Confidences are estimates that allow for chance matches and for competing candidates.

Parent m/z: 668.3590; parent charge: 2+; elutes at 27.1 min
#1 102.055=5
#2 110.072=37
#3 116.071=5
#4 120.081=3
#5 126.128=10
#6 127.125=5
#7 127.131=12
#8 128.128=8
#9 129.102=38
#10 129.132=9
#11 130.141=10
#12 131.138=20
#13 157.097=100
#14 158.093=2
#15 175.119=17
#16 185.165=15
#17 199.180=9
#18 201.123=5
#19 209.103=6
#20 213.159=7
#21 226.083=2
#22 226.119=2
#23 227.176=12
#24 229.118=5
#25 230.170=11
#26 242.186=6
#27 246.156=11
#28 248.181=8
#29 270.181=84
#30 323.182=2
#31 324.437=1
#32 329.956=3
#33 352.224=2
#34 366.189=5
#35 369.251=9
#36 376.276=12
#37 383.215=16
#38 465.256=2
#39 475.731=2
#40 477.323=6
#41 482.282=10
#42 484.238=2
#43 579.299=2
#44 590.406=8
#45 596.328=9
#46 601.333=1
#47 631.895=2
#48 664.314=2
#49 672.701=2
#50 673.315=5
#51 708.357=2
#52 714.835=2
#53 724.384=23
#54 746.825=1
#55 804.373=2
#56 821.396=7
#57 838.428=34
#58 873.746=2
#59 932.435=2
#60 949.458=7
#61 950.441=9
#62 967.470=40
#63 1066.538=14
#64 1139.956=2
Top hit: (+43.01)-LLVENGANVHAR (very strong, 99%)
PTMs: carbamylation on the N-terminus
Elemental formula: C56H94N20O18
Mass error: -1.5 ppm
Backbone bonds with an ion: 10 of 11
Source protein: Transient receptor potential cation channel subfamily V member 2 (TRPV2, Q9Y5S1)
Residues: 181-192
Fragment matches: E immonium (102.055) | H immonium (110.072) | a1 (129.102) | b1 (157.097) | y1-NH3 (158.093) | y1 (175.119) | int(LV-CO) (185.165) | int(VE-CO) (201.123) | int(HA) (209.103) | int(LV) (213.159) | int(VE) (229.118) | a2 (242.186) | y2 (246.156) | b2 (270.181) | y3-NH3 (366.189) | b3 (369.251) | y3 (383.215) | y4-NH3 (465.256) | y9-NH3++ (475.731) | y4 (482.282) | y9++ (484.238) | y5-NH3 (579.299) | y5 (596.328) | y7 (724.384) | y8-NH3 (821.396) | y8 (838.428) | y9-H2O (949.458) | y9-NH3 (950.441) | y9 (967.470) | y10 (1066.538)

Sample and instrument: The origin of the sample is Homo sapiens. Protease: trypsin. The technique used to fragment the peptides was HCD.